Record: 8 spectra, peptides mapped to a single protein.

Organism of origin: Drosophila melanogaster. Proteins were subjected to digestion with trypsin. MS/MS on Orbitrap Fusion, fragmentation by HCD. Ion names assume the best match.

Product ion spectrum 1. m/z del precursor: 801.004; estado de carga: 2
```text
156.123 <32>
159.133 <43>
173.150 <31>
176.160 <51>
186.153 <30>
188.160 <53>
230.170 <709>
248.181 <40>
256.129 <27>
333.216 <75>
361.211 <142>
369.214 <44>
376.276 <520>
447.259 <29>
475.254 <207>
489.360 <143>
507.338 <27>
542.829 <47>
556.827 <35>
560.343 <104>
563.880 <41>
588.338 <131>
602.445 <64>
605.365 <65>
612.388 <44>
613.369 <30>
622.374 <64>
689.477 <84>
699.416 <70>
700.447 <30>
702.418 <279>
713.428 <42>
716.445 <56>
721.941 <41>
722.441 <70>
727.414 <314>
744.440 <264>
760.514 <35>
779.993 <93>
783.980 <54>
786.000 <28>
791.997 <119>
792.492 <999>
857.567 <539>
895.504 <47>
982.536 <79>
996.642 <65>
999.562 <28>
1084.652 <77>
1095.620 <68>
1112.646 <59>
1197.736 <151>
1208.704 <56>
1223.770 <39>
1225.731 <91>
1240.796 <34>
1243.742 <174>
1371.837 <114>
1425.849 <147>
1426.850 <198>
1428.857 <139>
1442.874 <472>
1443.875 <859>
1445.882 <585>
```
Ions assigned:
- intact tag, 230.170
- int. PAS, 256.129
- a1, 333.216
- b1, 361.211
- int. PASL, 369.214
- y1, 376.276
- a2, 447.259
- b2, 475.254
- y2, 489.360
- y7++, 507.338
- b8++, 556.827
- a3, 560.343
- y8++, 563.880
- b3, 588.338
- y3, 602.445
- y9-NH3++, 612.388
- b9++, 613.369
- y4, 689.477
- a4, 716.445
- b4-NH3, 727.414
- b4, 744.440
- y5, 760.514
- precursor-H2O++, 791.997
- precursor-NH3++, 792.492
- y6, 857.567
- b6-NH3, 895.504
- b7-NH3, 982.536
- y7-NH3, 996.642
- b7, 999.562
- a8, 1084.652
- b8-NH3, 1095.620
- b8, 1112.646
- a9, 1197.736
- b9-NH3, 1208.704
- y9-NH3, 1223.770
- b9, 1225.731
- y9, 1240.796
Leading candidate: [TMT6plex]-MNLRPASLIK[TMT6plex]
ID confidence: 0.99

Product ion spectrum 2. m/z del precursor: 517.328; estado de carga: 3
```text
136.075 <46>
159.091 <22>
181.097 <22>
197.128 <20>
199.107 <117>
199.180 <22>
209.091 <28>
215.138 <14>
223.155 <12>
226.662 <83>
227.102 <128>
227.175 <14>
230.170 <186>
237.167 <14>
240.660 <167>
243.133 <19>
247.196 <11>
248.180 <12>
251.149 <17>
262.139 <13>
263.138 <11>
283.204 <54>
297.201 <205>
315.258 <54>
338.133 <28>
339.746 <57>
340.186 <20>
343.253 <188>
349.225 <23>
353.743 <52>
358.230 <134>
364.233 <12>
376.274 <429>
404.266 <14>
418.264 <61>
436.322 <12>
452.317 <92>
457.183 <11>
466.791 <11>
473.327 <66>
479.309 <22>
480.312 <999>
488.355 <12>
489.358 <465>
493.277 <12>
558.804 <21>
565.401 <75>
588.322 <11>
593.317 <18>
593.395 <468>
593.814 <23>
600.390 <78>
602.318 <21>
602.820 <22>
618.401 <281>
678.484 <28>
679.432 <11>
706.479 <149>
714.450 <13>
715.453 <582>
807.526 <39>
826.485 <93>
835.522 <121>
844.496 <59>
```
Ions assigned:
- int. EP-CO, 199.107
- int. LL-CO, 199.180
- int. EP-H2O, 209.091
- int. LE-CO, 215.138
- int. HL-CO, 223.155
- int. EP, 227.102
- int. LL, 227.175
- intact tag, 230.170
- b2++, 240.660
- int. LE, 243.133
- int. HL, 251.149
- b3++, 297.201
- a1, 315.258
- int. LEP, 340.186
- b1, 343.253
- y4-H2O++, 349.225
- b4++, 353.743
- y4++, 358.230
- int. HLL, 364.233
- y1, 376.274
- b5++, 418.264
- a2, 452.317
- b6++, 466.791
- b2, 480.312
- y2, 489.358
- int. HLLE, 493.277
- a3, 565.401
- b3, 593.395
- y3-H2O, 600.390
- y3, 618.401
- a4, 678.484
- b4, 706.479
- y4, 715.453
- a5, 807.526
- y5-H2O, 826.485
- b5, 835.522
- y5, 844.496
Leading candidate: [TMT6plex]-LHLLEPELK[TMT6plex]
ID confidence: 0.99

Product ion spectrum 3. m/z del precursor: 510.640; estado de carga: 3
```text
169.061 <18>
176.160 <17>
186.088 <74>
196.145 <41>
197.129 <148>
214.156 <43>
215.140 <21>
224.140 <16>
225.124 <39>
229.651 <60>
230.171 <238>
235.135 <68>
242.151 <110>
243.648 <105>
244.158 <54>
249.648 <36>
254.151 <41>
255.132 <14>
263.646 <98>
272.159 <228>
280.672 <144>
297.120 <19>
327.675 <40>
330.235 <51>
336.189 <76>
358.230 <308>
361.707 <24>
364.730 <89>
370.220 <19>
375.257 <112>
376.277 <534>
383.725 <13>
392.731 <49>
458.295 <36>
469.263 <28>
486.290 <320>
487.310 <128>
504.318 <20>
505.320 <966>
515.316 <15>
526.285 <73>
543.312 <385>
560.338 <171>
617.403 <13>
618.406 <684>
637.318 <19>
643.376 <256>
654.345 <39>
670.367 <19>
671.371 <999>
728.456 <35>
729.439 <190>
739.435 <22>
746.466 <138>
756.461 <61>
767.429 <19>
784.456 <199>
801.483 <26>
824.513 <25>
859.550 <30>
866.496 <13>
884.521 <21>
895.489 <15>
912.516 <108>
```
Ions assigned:
- int. QG, 186.088
- int. QL-CO, 214.156
- intact tag, 230.171
- int. QL, 242.151
- y2-H2O++, 244.158
- a1, 330.235
- b1, 358.230
- y4-H2O++, 364.730
- y1, 376.277
- a2, 458.295
- b2-NH3, 469.263
- b2, 486.290
- y2-H2O, 487.310
- y2, 505.320
- a3, 515.316
- b3-NH3, 526.285
- b3, 543.312
- y3, 618.406
- a4, 643.376
- b4-NH3, 654.345
- b4, 671.371
- y4-H2O, 728.456
- y4-NH3, 729.439
- y4, 746.466
- a5, 756.461
- b5-NH3, 767.429
- b5, 784.456
- y5, 859.550
- a6, 884.521
- b6-NH3, 895.489
- b6, 912.516
Leading candidate: [TMT6plex]-QQGQLQIEK[TMT6plex]
ID confidence: 0.99

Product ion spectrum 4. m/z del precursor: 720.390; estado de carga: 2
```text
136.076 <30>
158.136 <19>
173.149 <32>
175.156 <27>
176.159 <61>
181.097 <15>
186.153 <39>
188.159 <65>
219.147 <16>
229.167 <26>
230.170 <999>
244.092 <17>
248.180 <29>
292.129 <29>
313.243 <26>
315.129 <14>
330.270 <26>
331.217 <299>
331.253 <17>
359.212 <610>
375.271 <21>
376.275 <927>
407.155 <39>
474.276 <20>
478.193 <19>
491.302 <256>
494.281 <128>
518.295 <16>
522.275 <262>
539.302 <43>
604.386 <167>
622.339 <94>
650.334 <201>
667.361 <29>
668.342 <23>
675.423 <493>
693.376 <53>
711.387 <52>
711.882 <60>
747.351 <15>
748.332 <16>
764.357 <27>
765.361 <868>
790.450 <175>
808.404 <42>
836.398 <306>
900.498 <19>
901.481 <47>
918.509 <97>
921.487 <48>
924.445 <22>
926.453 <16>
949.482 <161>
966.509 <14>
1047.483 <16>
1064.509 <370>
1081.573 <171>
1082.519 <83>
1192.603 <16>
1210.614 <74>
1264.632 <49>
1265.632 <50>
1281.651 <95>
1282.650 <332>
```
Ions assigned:
- imm. Y, 136.076
- intact tag, 230.170
- int. QD, 244.092
- int. YQ, 292.129
- int. QDA, 315.129
- a1, 331.217
- b1, 359.212
- y1, 376.275
- int. YQD, 407.155
- y2-NH3, 474.276
- int. YQDA, 478.193
- y2, 491.302
- a2, 494.281
- b2, 522.275
- y3, 604.386
- a3, 622.339
- b3, 650.334
- y4, 675.423
- precursor-H2O++, 711.387
- precursor-NH3++, 711.882
- b4-H2O, 747.351
- b4-NH3, 748.332
- b4, 765.361
- y5, 790.450
- a5, 808.404
- b5, 836.398
- y6-H2O, 900.498
- y6-NH3, 901.481
- y6, 918.509
- a6, 921.487
- b6, 949.482
- b7-NH3, 1047.483
- b7, 1064.509
- y7, 1081.573
Leading candidate: [TMT6plex]-EYQDALDK[TMT6plex]
ID confidence: 0.99

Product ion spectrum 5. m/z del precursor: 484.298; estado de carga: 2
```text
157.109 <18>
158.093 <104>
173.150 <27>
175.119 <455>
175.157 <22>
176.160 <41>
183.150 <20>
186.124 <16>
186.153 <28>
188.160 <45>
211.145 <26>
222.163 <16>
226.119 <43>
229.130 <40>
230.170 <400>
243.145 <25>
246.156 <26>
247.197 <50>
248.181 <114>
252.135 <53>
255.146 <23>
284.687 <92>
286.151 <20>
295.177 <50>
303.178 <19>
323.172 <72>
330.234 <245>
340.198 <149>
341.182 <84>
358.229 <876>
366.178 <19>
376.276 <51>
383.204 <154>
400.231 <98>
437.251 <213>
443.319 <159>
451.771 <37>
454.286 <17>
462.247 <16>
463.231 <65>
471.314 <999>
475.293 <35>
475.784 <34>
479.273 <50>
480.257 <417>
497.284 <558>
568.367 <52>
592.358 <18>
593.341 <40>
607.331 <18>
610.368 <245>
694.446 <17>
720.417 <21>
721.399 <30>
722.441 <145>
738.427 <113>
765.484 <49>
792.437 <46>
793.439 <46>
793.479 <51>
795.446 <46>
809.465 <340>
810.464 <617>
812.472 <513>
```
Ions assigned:
- y1-H2O, 157.109
- y1-NH3, 158.093
- y1, 175.119
- int. LP-CO, 183.150
- int. LP, 211.145
- int. PGA, 226.119
- y2-NH3, 229.130
- intact tag, 230.170
- y2, 246.156
- int. PPG, 252.135
- y3-NH3, 286.151
- y3, 303.178
- int. PPGA, 323.172
- a1, 330.234
- b1, 358.229
- y4-NH3, 383.204
- y4, 400.231
- a2, 443.319
- b2-NH3, 454.286
- b2, 471.314
- precursor-H2O++, 475.293
- precursor-NH3++, 475.784
- y5-NH3, 480.257
- y5, 497.284
- b3, 568.367
- y6-NH3, 593.341
- y6, 610.368
- a5, 694.446
- b5, 722.441
- a6, 765.484
- b6, 793.479
Leading candidate: [TMT6plex]-QLPPGAR
ID confidence: 0.99

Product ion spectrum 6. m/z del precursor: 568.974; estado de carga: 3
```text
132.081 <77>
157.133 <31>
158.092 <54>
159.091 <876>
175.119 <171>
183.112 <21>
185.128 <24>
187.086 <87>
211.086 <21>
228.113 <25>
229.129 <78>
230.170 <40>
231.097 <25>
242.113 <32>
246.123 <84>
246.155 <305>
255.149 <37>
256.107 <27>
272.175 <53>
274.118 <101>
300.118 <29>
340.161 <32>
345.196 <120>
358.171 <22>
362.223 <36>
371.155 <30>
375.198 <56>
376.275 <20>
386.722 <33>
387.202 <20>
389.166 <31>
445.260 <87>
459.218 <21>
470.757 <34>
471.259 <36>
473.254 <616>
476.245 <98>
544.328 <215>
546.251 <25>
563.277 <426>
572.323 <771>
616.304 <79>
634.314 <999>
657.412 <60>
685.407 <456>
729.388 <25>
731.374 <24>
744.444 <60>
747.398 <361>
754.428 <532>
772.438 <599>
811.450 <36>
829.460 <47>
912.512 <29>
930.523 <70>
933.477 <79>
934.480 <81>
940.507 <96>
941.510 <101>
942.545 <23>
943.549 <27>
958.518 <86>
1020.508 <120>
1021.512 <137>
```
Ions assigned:
- int. LA-CO, 157.133
- y1-NH3, 158.092
- imm. W, 159.091
- y1, 175.119
- int. LA, 185.128
- y2-NH3, 229.129
- intact tag, 230.170
- int. TE, 231.097
- int. SW-CO, 246.123
- y2, 246.155
- int. SW-H2O, 256.107
- int. SW, 274.118
- b1, 345.196
- y3-NH3, 358.171
- y3, 375.198
- int. LSW, 387.202
- int. ASTE, 389.166
- a2, 445.260
- y4-NH3, 459.218
- b2, 473.254
- y4, 476.245
- a3, 544.328
- y5-NH3, 546.251
- y5, 563.277
- b3, 572.323
- y6-H2O, 616.304
- y6, 634.314
- a4, 657.412
- b4, 685.407
- y7-H2O, 729.388
- a5, 744.444
- y7, 747.398
- b5-H2O, 754.428
- b5, 772.438
- a6, 930.523
- y8, 933.477
- y8 isotope, 934.480
- b6-H2O, 940.507
- b6-H2O isotope, 941.510
- b6, 958.518
- y9, 1020.508
- y9 isotope, 1021.512
Leading candidate: [TMT6plex]-DQVLSWLASTEAR
ID confidence: 0.99

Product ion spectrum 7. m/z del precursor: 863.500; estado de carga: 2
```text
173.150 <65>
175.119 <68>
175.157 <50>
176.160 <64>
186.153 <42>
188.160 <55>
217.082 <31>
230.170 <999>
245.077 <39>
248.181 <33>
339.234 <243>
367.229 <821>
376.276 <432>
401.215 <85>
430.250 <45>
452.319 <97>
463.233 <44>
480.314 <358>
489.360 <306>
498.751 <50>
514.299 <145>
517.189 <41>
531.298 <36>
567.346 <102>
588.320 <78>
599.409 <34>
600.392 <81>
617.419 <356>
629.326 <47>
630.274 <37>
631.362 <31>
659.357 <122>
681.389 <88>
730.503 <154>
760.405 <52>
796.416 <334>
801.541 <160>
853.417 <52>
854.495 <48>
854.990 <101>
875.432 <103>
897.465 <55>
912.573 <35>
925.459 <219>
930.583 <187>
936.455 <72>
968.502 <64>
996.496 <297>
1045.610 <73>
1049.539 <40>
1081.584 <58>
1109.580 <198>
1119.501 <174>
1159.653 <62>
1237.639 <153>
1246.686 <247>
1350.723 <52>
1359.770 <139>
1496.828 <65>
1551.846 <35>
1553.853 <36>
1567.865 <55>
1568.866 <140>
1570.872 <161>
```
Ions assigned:
- int. DE-CO, 217.082
- intact tag, 230.170
- int. DE, 245.077
- a1, 339.234
- b1, 367.229
- y1, 376.276
- a2, 452.319
- b6++, 463.233
- b2, 480.314
- y2, 489.360
- b7++, 498.751
- y7-H2O++, 514.299
- b3, 567.346
- y3-H2O, 599.409
- y3-NH3, 600.392
- y3, 617.419
- b4, 681.389
- y4, 730.503
- b5, 796.416
- y5, 801.541
- precursor-H2O++, 854.495
- precursor-NH3++, 854.990
- a6, 897.465
- y6-H2O, 912.573
- b6, 925.459
- y6, 930.583
- a7, 968.502
- b7, 996.496
- y7, 1045.610
- a8, 1081.584
- b8, 1109.580
- y8, 1159.653
- b9, 1237.639
- y9, 1246.686
- b10, 1350.723
- y10, 1359.770
Leading candidate: [TMT6plex]-HISNDEAIQLK[TMT6plex]
ID confidence: 0.99

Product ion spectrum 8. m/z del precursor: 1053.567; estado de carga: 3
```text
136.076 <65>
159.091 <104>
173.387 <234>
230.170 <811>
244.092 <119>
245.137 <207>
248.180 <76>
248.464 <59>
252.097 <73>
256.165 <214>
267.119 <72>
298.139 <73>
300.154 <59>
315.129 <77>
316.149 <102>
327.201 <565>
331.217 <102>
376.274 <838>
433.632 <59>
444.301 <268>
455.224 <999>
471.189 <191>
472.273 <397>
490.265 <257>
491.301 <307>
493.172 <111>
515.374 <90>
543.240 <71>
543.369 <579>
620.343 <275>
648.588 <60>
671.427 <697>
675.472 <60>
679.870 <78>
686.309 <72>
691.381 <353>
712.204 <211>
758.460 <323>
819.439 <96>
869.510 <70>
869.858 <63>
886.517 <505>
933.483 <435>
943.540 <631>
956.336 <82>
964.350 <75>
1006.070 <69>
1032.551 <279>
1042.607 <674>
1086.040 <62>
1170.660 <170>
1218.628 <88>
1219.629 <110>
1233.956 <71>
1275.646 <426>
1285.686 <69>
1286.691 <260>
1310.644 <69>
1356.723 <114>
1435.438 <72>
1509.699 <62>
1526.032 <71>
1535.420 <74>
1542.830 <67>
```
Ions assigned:
- imm. W, 159.091
- intact tag, 230.170
- int. QD, 244.092
- int. LDS-H2O, 298.139
- int. DAL, 300.154
- int. QDA, 315.129
- int. LDS, 316.149
- b1, 331.217
- y1, 376.274
- b2, 444.301
- y2, 491.301
- a3, 515.374
- b3, 543.369
- y3, 620.343
- b4, 671.427
- y4, 691.381
- b5, 758.460
- y5, 819.439
- b6, 886.517
- y6, 933.483
- b7, 943.540
- y7, 1032.551
- b8, 1042.607
- b9, 1170.660
- y8, 1218.628
- y8 isotope, 1219.629
- y9, 1275.646
- b10, 1285.686
- b11, 1356.723
Leading candidate: [TMT6plex]-TLVQSQGVQDALDSLVGWVNQAEDK[TMT6plex]
ID confidence: 0.90

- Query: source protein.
  Short stop, isoform H (shot, A1Z9J3).